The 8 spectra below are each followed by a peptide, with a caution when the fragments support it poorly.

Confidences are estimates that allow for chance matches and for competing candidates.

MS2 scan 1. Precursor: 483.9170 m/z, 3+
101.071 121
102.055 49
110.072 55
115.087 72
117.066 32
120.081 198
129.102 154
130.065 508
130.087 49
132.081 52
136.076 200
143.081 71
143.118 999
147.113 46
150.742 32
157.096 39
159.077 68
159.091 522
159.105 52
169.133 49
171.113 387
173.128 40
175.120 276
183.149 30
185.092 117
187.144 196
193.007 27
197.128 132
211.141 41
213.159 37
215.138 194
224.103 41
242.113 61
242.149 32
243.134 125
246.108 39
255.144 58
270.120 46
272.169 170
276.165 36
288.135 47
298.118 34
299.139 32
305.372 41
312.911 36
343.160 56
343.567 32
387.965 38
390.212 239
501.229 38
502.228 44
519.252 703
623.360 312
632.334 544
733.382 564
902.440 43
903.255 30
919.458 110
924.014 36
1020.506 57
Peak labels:
m/z 143.118: a2+
m/z 519.252: y4+
m/z 733.382: y6+
m/z 632.334: y5+
m/z 159.091: immonium W
m/z 171.113: b2+
m/z 175.120: y1+
m/z 390.212: y3+
m/z 187.144: internal TI-CO
m/z 215.138: internal TI
m/z 197.128: internal TI-H2O
m/z 243.134: internal IE
m/z 919.458: y7+
m/z 159.077: internal AS
m/z 1020.506: y8+
m/z 102.055: immonium E
m/z 288.135: internal TW
m/z 502.228: y4-NH3+
m/z 902.440: y7-NH3+
m/z 276.165: y2+
m/z 242.149: b3+
Top candidate: AVASTTWTIENTR, 0.99
Species: Verticillium dahliae | Specificity: one end was not made by the enzyme

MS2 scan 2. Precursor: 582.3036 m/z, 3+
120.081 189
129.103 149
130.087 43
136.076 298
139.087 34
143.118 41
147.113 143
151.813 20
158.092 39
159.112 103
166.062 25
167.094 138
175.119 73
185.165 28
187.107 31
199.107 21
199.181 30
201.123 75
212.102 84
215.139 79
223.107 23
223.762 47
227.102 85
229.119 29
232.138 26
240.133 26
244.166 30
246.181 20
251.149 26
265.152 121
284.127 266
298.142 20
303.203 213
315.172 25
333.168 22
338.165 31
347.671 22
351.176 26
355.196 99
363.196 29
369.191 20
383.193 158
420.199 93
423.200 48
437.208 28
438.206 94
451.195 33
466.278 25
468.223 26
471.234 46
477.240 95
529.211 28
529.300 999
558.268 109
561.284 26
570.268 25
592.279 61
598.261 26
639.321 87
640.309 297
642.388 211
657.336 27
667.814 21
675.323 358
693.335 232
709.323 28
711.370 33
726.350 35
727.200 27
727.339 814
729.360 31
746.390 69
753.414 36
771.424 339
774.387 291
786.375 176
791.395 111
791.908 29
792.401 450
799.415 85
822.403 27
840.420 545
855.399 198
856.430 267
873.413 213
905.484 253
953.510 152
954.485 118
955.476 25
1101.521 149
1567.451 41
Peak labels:
m/z 727.339: y6+
m/z 840.420: y7+
m/z 792.401: b8+
m/z 675.323: b7-H2O+
m/z 136.076: immonium Y
m/z 640.309: y5+
m/z 774.387: b8-H2O+
m/z 905.484: b9+
m/z 693.335: b7+
m/z 953.510: y8+
m/z 167.094: a1+
m/z 159.112: internal VS-CO
m/z 355.196: internal PGTV
m/z 477.240: y4+
m/z 438.206: b4+
m/z 420.199: b4-H2O+
m/z 201.123: internal TV
m/z 175.119: y1+
m/z 592.279: b6+
m/z 158.092: y1-NH3+
m/z 338.165: b7-H2O++
m/z 187.107: internal VS
m/z 363.196: y3+
m/z 709.323: y6-H2O+
m/z 822.403: y7-H2O+
m/z 351.176: b3+
m/z 333.168: b3-H2O+
Top candidate: [+57.0215]-HGVSPGTVLLSYNTSR, 0.50; alternatively H[+57.0215]GVSPGTVLLSYNTSR, 0.20
Localization is not certain.

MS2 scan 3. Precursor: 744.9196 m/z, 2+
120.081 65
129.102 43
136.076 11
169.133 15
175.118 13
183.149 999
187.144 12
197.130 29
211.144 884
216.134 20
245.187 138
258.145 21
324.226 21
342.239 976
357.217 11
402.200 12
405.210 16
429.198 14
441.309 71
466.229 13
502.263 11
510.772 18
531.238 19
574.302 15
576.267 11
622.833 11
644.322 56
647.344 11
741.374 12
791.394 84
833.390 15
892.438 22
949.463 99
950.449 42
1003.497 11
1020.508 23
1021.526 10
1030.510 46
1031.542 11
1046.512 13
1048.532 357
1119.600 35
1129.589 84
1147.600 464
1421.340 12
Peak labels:
m/z 183.149: internal PI-CO
m/z 342.239: y3+
m/z 211.144: internal PI
m/z 1147.600: b11+
m/z 1048.532: b10+
m/z 245.187: y2+
m/z 949.463: b9+
m/z 1129.589: b11-H2O+
m/z 791.394: b7+
m/z 441.309: y4+
m/z 120.081: immonium F
m/z 644.322: b6+
m/z 1030.510: b10-H2O+
m/z 1119.600: a11+
m/z 197.130: internal VP
m/z 892.438: b8+
m/z 324.226: y3-H2O+
m/z 258.145: internal TGV
m/z 216.134: b2+
m/z 531.238: b5+
m/z 405.210: internal FTGV
m/z 169.133: internal VP-CO
m/z 574.302: b11++
m/z 429.198: internal GEEL
m/z 466.229: b9-H2O++
m/z 402.200: b4+
m/z 622.833: b12++
Top candidate: SKGEELFTGVVPIL, 0.99
Species: Aequorea victoria | Specificity: one end was not made by the enzyme

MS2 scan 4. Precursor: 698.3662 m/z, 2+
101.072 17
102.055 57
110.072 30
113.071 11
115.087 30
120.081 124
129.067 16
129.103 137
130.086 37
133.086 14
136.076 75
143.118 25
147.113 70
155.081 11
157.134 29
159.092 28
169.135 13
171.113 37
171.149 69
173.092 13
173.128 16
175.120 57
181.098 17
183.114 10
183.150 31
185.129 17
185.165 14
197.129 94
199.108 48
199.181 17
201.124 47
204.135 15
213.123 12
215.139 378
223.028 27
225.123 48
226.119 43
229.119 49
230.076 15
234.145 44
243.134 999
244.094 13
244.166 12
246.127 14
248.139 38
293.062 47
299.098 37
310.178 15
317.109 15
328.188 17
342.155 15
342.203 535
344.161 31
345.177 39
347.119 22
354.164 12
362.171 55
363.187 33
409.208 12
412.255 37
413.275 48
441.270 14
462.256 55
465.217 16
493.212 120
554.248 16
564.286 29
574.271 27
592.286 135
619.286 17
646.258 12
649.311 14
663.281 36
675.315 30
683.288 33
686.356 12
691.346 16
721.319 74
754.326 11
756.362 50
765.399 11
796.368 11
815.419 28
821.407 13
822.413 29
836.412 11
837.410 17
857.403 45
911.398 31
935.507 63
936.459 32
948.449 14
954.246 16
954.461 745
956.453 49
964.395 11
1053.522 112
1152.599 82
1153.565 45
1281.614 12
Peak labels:
m/z 243.134: b2+
m/z 954.461: y8+
m/z 342.203: b3+
m/z 215.139: a2+
m/z 129.103: y1-H2O+
m/z 493.212: internal PTYM
m/z 1053.522: y9+
m/z 197.129: internal VP
m/z 1152.599: y10+
m/z 136.076: immonium Y
m/z 721.319: internal PTYMVE
m/z 147.113: y1+
m/z 102.055: immonium E
m/z 462.256: y4+
m/z 362.171: internal PTY
m/z 756.362: y6+
m/z 229.119: internal EV
m/z 199.108: internal PT
m/z 225.123: b2-H2O+
m/z 413.275: a4+
m/z 201.124: internal EV-CO
m/z 857.403: y7+
m/z 234.145: y2+
m/z 345.177: y3-H2O+
m/z 130.086: y1-NH3+
m/z 171.113: internal PT-CO
m/z 363.187: y3+
m/z 936.459: y8-H2O+
m/z 344.161: internal PTY-H2O
m/z 181.098: internal PT-H2O
m/z 328.188: internal EVV
m/z 310.178: internal EVV-H2O
m/z 441.270: b4+
m/z 169.135: internal VP-CO
Top candidate: IEVVPTYMVESK isolated at M+1, 0.99
Species: Verticillium dahliae

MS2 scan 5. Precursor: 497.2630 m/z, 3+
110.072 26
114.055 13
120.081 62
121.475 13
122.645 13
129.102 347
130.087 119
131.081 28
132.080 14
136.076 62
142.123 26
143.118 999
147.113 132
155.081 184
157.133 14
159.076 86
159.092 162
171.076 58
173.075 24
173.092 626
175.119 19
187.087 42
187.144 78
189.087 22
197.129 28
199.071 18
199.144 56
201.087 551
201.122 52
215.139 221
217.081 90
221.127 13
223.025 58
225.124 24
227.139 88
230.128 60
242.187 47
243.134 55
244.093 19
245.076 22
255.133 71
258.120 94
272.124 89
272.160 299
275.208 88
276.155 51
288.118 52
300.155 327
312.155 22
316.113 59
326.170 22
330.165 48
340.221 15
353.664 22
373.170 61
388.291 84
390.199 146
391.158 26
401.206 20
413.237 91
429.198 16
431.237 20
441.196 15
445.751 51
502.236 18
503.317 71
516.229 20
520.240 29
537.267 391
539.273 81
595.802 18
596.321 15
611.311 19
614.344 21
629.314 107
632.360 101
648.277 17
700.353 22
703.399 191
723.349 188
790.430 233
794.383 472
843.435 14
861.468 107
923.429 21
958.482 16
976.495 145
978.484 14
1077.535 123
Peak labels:
m/z 143.118: a1+
m/z 129.102: y1-H2O+
m/z 300.155: b2+
m/z 272.160: a2+
m/z 790.430: y7+
m/z 703.399: y6+
m/z 976.495: y9+
m/z 147.113: y1+
m/z 1077.535: y10+
m/z 130.087: y1-NH3+
m/z 629.314: b5+
m/z 861.468: y8+
m/z 632.360: y5+
m/z 413.237: b3+
m/z 275.208: y2+
m/z 388.291: y3+
m/z 539.273: y10++
m/z 503.317: y4+
m/z 316.113: internal AED
m/z 288.118: internal TDA
m/z 330.165: internal ITD
m/z 312.155: internal ITD-H2O
m/z 700.353: b6+
m/z 614.344: y5-H2O+
m/z 401.206: internal ITDA
m/z 431.237: y8++
m/z 429.198: internal AEDL
m/z 958.482: y9-H2O+
Top candidate: [+57.0215]-LEITDASAEDLKK, 0.65; alternatively LE[+57.0215]ITDASAEDLKK, 0.05
Localization is not certain.

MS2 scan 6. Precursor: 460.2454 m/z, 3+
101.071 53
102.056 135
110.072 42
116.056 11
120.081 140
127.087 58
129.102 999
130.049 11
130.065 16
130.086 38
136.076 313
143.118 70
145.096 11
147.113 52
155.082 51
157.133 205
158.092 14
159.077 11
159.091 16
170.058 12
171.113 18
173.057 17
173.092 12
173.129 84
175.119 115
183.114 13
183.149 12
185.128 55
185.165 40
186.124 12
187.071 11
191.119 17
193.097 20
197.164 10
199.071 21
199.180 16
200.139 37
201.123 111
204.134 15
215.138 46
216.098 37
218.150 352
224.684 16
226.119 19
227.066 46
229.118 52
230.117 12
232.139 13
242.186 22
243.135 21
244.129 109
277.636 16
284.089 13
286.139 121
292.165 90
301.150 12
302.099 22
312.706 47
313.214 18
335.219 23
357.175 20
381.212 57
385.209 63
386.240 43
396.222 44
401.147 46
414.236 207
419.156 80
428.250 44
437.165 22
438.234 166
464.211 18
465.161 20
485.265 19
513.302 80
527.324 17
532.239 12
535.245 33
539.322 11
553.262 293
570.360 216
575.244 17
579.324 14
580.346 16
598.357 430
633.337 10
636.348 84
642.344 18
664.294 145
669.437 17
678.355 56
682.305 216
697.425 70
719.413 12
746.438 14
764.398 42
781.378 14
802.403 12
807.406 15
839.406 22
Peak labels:
m/z 598.357: b6+
m/z 218.150: y2+
m/z 136.076: immonium Y
m/z 553.262: y5+
m/z 570.360: a6+
m/z 682.305: y6+
m/z 414.236: internal LKDG
m/z 157.133: a2+
m/z 438.234: y4+
m/z 664.294: y6-H2O+
m/z 102.056: immonium E
m/z 286.139: internal DGL
m/z 201.123: y2-NH3+
m/z 697.425: b7+
m/z 385.209: internal DGLV
m/z 381.212: y3+
m/z 185.128: b2+
m/z 428.250: b4+
m/z 200.139: y2-H2O+
m/z 302.099: internal EN[+0.9840]G
m/z 465.161: internal EN[+0.9840]GY
m/z 464.211: internal N[+0.9840]GYK
m/z 580.346: b6-H2O+
m/z 781.378: y7+
m/z 284.089: internal EN[+0.9840]G-H2O
m/z 301.150: internal KDG
Top candidate: ALKDGLVEN[+0.9840]GYKA, 0.99
Species: Verticillium dahliae

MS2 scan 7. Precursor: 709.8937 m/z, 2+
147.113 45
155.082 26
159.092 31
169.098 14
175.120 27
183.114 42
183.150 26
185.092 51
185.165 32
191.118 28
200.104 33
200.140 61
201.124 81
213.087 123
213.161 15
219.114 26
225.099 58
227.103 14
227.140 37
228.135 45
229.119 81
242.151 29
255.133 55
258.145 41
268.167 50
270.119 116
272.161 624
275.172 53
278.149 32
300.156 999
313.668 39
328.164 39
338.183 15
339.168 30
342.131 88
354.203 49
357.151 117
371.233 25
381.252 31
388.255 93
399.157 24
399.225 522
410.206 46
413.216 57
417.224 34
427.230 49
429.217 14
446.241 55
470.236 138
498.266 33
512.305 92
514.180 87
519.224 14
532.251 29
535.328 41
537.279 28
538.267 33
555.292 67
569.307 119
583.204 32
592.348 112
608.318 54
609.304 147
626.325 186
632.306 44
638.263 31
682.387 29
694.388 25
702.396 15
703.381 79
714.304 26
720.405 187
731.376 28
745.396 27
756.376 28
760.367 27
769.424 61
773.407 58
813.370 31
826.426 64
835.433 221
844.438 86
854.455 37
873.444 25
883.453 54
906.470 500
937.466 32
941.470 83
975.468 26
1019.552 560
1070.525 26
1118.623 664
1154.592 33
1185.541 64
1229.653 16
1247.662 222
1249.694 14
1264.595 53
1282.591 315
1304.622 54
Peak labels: nothing assigned
Top candidate: no confident match

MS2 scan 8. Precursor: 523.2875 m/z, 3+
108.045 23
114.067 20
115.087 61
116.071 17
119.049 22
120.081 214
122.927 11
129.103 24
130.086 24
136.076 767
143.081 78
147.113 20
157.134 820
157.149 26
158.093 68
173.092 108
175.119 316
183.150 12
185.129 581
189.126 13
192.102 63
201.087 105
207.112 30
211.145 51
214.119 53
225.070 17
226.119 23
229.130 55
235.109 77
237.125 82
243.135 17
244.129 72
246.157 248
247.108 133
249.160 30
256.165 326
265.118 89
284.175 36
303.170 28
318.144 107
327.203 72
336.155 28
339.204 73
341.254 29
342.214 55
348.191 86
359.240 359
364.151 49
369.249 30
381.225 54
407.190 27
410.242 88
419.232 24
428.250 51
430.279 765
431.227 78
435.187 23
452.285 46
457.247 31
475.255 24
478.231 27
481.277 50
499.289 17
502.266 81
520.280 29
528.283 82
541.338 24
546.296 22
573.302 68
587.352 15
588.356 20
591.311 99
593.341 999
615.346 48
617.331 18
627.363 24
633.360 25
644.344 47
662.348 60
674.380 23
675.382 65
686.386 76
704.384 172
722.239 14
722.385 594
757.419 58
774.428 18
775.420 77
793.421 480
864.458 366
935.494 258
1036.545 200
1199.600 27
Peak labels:
m/z 593.341: y5+
m/z 157.134: a2+
m/z 136.076: immonium Y
m/z 430.279: y4+
m/z 722.385: y6+
m/z 185.129: b2+
m/z 793.421: y7+
m/z 864.458: y8+
m/z 359.240: y3+
m/z 256.165: b3+
m/z 175.119: y1+
m/z 935.494: y9+
m/z 246.157: y2+
m/z 1036.545: y10+
m/z 247.108: internal YT-H2O
m/z 173.092: internal TA
m/z 318.144: internal YTA-H2O
m/z 201.087: internal AE
m/z 265.118: internal YT
m/z 348.191: internal ALY
m/z 237.125: internal YT-CO
m/z 143.081: internal AA
m/z 235.109: internal YA
m/z 686.386: b7-H2O+
m/z 244.129: internal TAA
m/z 158.093: y1-NH3+
m/z 115.087: internal AA-CO
m/z 757.419: b8-H2O+
m/z 229.130: y2-NH3+
m/z 342.214: y3-NH3+
m/z 214.119: internal AAA
m/z 364.151: internal AEY
m/z 615.346: b6-H2O+
m/z 207.112: internal YA-CO
m/z 369.249: b4+
m/z 341.254: a4+
m/z 336.155: internal YTA
m/z 407.190: internal YTAA
m/z 1199.600: y11+
m/z 633.360: b6+
m/z 419.232: internal YALA
m/z 435.187: internal AAEY
m/z 226.119: internal TAA-H2O
Top candidate: ALALYTAAAEYALAR, 0.99
Species: Verticillium dahliae | Specificity: one end was not made by the enzyme

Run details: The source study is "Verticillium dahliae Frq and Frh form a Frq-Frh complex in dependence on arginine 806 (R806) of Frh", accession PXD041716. Organism: Verticillium dahliae JR2. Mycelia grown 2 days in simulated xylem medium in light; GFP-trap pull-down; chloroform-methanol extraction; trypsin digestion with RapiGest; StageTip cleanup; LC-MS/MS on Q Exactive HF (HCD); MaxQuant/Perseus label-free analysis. The peptides result from digestion with trypsin. The mass spectrometer was Q Exactive HF. Multiply charged fragments may be listed at their singly charged m/z, since the data were charge-deconvoluted.